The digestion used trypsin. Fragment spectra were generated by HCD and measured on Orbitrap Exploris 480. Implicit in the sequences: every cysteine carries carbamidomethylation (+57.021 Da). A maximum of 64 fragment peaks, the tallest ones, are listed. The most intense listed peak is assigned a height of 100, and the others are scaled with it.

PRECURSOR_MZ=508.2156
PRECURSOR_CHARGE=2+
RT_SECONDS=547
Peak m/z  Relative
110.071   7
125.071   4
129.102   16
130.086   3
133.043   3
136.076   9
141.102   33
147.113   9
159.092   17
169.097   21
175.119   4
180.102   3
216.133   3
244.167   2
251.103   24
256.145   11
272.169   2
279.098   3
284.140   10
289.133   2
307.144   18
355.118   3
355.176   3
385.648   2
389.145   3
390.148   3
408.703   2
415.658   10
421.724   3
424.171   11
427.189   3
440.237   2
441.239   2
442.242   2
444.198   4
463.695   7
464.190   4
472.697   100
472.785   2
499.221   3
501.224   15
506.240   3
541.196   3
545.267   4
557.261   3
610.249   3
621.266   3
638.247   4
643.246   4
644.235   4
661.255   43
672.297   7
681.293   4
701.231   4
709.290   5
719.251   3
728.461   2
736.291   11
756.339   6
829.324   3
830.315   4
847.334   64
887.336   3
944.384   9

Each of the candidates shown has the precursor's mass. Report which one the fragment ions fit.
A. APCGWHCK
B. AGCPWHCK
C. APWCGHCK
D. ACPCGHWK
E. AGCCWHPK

C
A count of matched b and y ions gives 9 for A, 6 for B, 12 for C, 3 for D and 4 for E.

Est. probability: 0.99
Labelled peaks:
Imm-H: 110.071
y1-H2O: 129.102
y1-NH3: 130.086
Imm-C(cam): 133.043
a2: 141.102
y1: 147.113
Imm-W: 159.092
b2: 169.097
int(PW-CO): 256.145
int(PW): 284.140
y2-H2O: 289.133
y2: 307.144
int(CGH): 355.118
b3: 355.176
y6-NH3++: 415.658
y6++: 424.171
y3: 444.198
y7++: 472.697
y4: 501.224
int(WCGH): 541.196
int(PWCGH): 638.247
y5-NH3: 644.235
y5: 661.255
a6: 681.293
b6: 709.290
y6-NH3: 830.315
y6: 847.334
y7: 944.384